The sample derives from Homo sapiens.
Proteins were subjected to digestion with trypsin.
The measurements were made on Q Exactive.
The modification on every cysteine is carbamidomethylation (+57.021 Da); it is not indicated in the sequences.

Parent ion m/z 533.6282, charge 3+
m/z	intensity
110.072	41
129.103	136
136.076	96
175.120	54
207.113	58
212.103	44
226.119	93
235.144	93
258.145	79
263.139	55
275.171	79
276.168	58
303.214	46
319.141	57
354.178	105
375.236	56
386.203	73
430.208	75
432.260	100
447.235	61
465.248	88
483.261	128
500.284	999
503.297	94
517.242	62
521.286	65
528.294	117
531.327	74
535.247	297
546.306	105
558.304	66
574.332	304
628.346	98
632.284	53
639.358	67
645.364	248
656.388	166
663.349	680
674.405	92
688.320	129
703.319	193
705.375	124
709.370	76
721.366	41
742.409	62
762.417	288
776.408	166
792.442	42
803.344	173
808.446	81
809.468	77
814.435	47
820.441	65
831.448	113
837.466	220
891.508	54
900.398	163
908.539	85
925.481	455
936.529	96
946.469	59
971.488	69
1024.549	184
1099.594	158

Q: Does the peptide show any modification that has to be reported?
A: No.

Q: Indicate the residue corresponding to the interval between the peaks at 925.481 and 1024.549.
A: Gap: 99.068 | Match: valine (V) | Residue mass: 99.068

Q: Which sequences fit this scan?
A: KNGFKVYVYPQQK [near certain, 99%]

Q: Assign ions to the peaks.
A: 129.103 y1-H2O, 136.076 Y immonium, 226.119 b2-NH3, 235.144 int. VY-CO, 258.145 y2-NH3, 263.139 int. VY, 275.171 y2, 319.141 int. NGF, 354.178 int. PQQ, 386.203 y3-NH3, 430.208 b4-NH3, 432.260 int. GFKV, 447.235 b4, 483.261 y4-NH3, 500.284 y4, 517.242 int. YPQQ, 558.304 b5-NH3, 656.388 b6-H2O, 663.349 y5, 674.405 b6, 762.417 y6, 809.468 a7, 820.441 b7-NH3, 837.466 b7, 908.539 a8, 925.481 y7, 936.529 b8, 1024.549 y8, 1099.594 b9